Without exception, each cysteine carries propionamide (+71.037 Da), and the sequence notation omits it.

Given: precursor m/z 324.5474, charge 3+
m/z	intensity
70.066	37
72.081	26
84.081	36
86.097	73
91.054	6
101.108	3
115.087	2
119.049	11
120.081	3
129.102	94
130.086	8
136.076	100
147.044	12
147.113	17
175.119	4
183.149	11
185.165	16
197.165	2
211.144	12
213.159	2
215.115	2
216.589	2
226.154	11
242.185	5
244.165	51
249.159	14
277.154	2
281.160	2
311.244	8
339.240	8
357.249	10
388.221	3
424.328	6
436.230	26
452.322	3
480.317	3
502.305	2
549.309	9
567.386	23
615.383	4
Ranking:
  YIKPILPK, secure
Calculated monoisotopic mass: 970.6215 Da | Precursor mass error: -1.2 ppm | Cleavages seen: 6 of 7 | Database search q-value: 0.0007 | Protein match: Mg-protoporphyrin IX chelatase (PANT1444_LOCUS14427, A0A7S0EX97) | Order not shown by the fragments: Y1-I2
Fragment matches: {"136.08": "immonium Y", "129.10": "y1-H2O", "86.10": "immonium L/I", "244.17": "y2", "70.07": "immonium P", "84.08": "immonium K-NH3", "567.39": "y5", "147.11": "y1", "249.16": "a2", "211.14": "internal-PI", "183.15": "internal-PI-CO", "226.15": "y2-H2O", "357.25": "y3", "339.24": "y3-H2O", "130.09": "y1-NH3", "242.19": "internal-IK", "615.38": "b5", "452.32": "y4-H2O", "101.11": "immonium K", "388.22": "b3-NH3", "502.31": "b4", "277.15": "b2"}

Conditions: Experimental condition: method: Q Exactive HF. Cleavage enzyme: trypsin. Tandem mass spectra were obtained by HCD.